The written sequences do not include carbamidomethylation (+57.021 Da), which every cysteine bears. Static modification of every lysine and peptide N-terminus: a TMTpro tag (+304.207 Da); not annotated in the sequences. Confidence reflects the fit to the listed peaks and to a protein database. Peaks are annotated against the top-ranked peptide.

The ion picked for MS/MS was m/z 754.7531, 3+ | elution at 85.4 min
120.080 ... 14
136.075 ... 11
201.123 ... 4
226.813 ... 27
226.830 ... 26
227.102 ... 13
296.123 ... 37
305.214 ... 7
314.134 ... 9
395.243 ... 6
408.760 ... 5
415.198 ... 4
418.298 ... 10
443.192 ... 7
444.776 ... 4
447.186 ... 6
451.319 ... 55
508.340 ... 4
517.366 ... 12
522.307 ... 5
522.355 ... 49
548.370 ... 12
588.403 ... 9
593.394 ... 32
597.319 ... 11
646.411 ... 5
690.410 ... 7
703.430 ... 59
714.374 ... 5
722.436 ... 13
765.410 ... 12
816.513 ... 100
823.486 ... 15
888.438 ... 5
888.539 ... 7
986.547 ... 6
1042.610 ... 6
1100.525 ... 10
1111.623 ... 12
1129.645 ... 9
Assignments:
  120.080 imm F
  136.075 imm Y
  227.102 int PE
  296.123 int PES-H2O
  305.214 cleaved tag
  314.134 int PES
  418.298 b1
  451.319 y1
  517.366 b2
  522.355 y2
  588.403 b3
  593.394 y3
  703.430 b4
  722.436 y4
  816.513 b5
  823.486 y5
  986.547 y6
  1042.610 b7
  1111.623 b8-H2O
  1129.645 b8
Candidate sequences: {"LVADLPESFYTQ(deam)AAK": "99%"}
Modified residues: deamidation on Q12
Molecular formula: C92[13C]14H166N18[15N]4O31
Explained intensity: 73%
Cleavages seen: 13 of 14
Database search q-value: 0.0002
Order taken from the database: P6-E7

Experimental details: Peptides were produced with trypsin as the protease. Spectrometer: Orbitrap Fusion Lumos.